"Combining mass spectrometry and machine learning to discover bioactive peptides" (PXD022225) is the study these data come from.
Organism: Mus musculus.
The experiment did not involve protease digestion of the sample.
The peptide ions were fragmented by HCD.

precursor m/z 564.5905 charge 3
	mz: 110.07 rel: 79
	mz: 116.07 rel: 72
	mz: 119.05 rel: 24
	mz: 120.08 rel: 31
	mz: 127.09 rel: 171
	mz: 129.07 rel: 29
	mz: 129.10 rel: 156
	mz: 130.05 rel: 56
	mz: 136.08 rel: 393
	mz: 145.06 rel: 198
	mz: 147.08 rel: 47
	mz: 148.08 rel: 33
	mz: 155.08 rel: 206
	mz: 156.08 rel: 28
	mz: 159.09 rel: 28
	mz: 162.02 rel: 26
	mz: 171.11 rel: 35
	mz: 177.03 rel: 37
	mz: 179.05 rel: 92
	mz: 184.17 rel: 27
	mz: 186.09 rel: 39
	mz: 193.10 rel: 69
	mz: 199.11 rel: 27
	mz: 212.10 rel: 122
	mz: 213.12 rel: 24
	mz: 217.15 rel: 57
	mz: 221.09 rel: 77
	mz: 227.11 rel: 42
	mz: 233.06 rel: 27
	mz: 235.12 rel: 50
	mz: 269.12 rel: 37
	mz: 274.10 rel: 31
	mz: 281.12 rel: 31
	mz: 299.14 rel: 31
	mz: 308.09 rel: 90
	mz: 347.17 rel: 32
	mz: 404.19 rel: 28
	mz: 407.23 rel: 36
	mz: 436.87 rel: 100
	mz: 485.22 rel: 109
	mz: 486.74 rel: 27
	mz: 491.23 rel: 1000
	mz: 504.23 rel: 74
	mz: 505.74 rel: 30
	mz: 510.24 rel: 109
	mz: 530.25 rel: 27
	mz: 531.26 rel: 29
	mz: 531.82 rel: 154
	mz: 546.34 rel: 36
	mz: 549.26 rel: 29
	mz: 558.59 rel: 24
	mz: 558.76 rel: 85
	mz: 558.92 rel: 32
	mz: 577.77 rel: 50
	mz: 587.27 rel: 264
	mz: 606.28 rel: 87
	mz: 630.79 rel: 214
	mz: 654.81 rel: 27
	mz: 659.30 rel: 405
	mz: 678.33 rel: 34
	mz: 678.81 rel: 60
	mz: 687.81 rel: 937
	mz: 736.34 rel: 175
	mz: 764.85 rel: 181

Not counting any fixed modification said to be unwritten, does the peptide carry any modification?
The answer is no.

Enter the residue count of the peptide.
Its length is 18 residues.

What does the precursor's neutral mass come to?
1690.750 Da, the result of (m/z minus 1.00728) times 3.

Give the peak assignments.
y9(2+) 486.74
y10(2+) +S 530.25
y11(2+) +G 558.76
y12(2+) +G 587.27
y13(2+) +S 630.79
y14(2+) +G 659.30
y15(2+) +G 687.81
y16(2+) +P 736.34
y16(3+) 491.23
y17(2+) +G 764.85
y17(3+) 510.24
b2 +YG 221.09
y6-NH3 678.33
y15-H2O(2+) 678.81
a2 193.10
precursor-H2O(3+) 558.59
precursor-NH3(3+) 558.92
internal GP-CO 127.09
internal GS 145.06
internal GP 155.08
internal GPG 212.10
internal GPGG 269.12
internal PGGS 299.14
immonium Y 136.08

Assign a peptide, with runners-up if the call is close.
YGPGGSGGSGGYGGRSRY - confident, 99%